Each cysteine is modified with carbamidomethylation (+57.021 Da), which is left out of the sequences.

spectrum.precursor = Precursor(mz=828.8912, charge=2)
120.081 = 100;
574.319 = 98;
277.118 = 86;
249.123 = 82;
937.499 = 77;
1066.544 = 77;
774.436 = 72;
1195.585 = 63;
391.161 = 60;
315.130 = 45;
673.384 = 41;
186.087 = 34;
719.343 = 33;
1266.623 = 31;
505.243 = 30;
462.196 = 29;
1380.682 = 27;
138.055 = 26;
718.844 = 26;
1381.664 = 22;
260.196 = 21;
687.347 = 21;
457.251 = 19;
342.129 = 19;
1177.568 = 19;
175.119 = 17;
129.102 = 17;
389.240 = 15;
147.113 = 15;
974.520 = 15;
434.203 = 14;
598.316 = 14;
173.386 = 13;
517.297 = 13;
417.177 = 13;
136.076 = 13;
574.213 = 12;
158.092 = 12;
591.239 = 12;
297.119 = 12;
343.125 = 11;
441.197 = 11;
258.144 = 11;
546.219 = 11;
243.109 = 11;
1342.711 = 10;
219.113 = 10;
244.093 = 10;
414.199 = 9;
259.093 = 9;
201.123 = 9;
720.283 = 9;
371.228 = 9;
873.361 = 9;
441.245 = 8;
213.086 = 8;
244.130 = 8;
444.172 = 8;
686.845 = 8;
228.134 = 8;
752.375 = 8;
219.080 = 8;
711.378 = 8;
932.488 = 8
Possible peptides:
1. FENAEEYTVGQEIK [high, 99%]
Molecular formula: C73H109N17O27
Error: -0.0 ppm
Intensity explained: 72%
Backbone bonds with an ion: 12 of 13
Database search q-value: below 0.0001
Precursor neutral mass: 1655.768 Da
Order not shown by the fragments: F1-E2
Annotation: 120.081 is imm(F) | 129.102 is y1-H2O | 136.076 is imm(Y) | 147.113 is y1 | 158.092 is int. NA-CO | 186.087 is int. NA | 201.123 is int. TV | 244.093 is int. EN | 249.123 is a2 | 258.144 is int. TVG | 259.093 is int. EE | 260.196 is y2 | 277.118 is b2 | 297.119 is int. ENA-H2O | 315.130 is int. ENA | 371.228 is y3-H2O | 389.240 is y3 | 391.161 is b3 | 414.199 is int. VGQE | 434.203 is a4 | 444.172 is int. ENAE | 462.196 is b4 | 517.297 is y4 | 574.213 is b5-NH3 | 574.319 is y5 | 591.239 is b5 | 673.384 is y6 | 720.283 is b6 | 774.436 is y7 | 937.499 is y8 | 1066.544 is y9 | 1177.568 is y10-H2O | 1195.585 is y10 | 1266.623 is y11

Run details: Recorded for this sample: organism: human gut microbiota; material: fecal microbes (stool). Proteolytic enzyme: trypsin. Instrument: Orbitrap Fusion (fragmentation by HCD).